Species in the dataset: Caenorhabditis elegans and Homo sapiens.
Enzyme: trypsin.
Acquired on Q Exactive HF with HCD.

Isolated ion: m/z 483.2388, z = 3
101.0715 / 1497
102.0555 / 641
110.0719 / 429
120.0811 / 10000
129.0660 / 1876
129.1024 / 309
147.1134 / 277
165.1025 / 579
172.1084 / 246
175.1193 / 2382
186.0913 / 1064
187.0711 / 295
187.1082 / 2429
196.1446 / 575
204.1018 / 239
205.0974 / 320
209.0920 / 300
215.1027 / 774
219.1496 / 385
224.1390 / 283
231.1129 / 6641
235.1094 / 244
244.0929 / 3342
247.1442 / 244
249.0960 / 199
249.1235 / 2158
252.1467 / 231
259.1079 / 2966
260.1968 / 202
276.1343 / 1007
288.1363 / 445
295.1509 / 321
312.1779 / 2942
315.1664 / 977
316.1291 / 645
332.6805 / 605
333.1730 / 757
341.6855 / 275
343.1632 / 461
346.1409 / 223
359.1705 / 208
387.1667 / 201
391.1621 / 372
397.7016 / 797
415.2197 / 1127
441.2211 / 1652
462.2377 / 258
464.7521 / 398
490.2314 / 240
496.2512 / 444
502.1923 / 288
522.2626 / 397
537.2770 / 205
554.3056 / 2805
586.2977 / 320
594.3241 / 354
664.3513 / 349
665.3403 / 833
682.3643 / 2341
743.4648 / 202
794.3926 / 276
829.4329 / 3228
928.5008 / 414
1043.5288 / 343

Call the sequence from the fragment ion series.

For the precursor at m/z 483.2388 in charge state 3+, the neutral mass is 1446.695 Da.

y ladder as read from the C-terminus, with water plus a proton (19.018) as the base:
y1 175.1193: +156.1015 = R
y2 312.1779: +137.0586 = H
y3 441.2211: +129.0432 = E
y4 554.3056: +113.0845 = L/I
y5 682.3643: +128.0587 = Q
y6 829.4329: +147.0686 = F
y7 928.5008: +99.0679 = V
y8 1043.5288: +115.0280 = D
Intact peptide (MH+) less the final y ion: 404.17 = a gap that this step does not resolve

What the steps support is <404.17>DVFQLEHR; they leave the rest open. L stands for leucine or isoleucine, which have the same mass.

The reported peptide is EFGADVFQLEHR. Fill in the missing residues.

EFGA weighs 404.170, for the gap of 404.17.
The whole peptide comes to 1446.689 Da, against 1446.695 measured.

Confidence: confident, 99%
Fragment matches: {"Imm-F": 120.0811, "internal GAD": 244.0929, "y6": 829.4329, "b2-H2O": 259.1079, "y2": 312.1779, "y4": 554.3056, "internal DV-CO": 187.1082, "y1": 175.1193, "y5": 682.3643, "a2": 249.1235, "internal GA": 129.0660, "y3": 441.2211, "Imm-Q": 101.0715, "y6++": 415.2197, "internal FQ": 276.1343, "y5-NH3": 665.3403, "internal DV": 215.1027, "y5-NH3++": 333.1730, "b3-H2O": 316.1291, "a1": 102.0555, "y5-H2O++": 332.6805, "internal GADV": 343.1632, "Imm-H": 110.0719, "y7": 928.5008, "y7++": 464.7521, "y8++": 522.2626, "internal VF-CO": 219.1496, "internal FGAD": 391.1621, "y5-H2O": 664.3513, "y8": 1043.5288, "y2-NH3": 295.1509, "internal FG": 205.0974, "y10++": 586.2977, "internal AD": 187.0711, "b5-H2O": 502.1923, "y5++": 341.6855, "internal VF": 247.1442, "internal DVFQ": 490.2314, "y4-NH3": 537.2770, "b4-H2O": 387.1667}